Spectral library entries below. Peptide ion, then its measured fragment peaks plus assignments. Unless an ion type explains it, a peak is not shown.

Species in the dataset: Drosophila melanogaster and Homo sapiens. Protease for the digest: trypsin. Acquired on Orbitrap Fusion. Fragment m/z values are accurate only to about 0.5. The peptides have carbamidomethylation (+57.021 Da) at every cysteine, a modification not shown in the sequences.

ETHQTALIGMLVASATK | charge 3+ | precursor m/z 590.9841
406.19 23 y4
477.20 48 y5
576.30 100 y6
577.34 39 y6 iso1
650.22 31 b6-H2O
668.18 37 b6
669.18 18 b6 iso1
689.35 40 y7
690.33 22 y7 iso1
781.29 43 b7
782.30 18 b7 iso1
877.33 55 y9
878.35 33 y9 iso1
951.39 34 b9
952.39 23 b9 iso1
Confidence: 99%

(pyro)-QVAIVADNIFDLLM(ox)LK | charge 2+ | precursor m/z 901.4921
129.06 10 y1-H2O
254.06 10 a3
260.23 24 y2
282.08 18 b3
367.14 90 a4
395.19 100 b4
396.11 28 b4 iso1
407.28 21 y3
494.27 59 b5
495.16 19 b5 iso1
520.34 10 y4
748.25 19 y6
895.37 51 y7
896.38 35 y7 iso1
907.44 13 b9
1237.49 19 y10
1308.66 13 y11
Confidence: 99%

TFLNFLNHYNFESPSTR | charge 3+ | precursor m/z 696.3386
120.12 26 immonium F
136.09 23 immonium Y
175.10 12 y1
221.12 100 a2
249.12 53 b2
460.15 18 y4
547.19 16 y5
619.40 10 y10²⁺
676.27 24 y6
690.59 9 p-H2O³⁺
732.92 13 y12²⁺
806.48 19 y13²⁺
823.34 13 y7
863.48 34 y14²⁺
920.39 54 y15²⁺
937.34 20 y8
938.30 8 y8 iso1
1100.37 15 y9
1101.39 10 y9 iso1
Confidence: 99%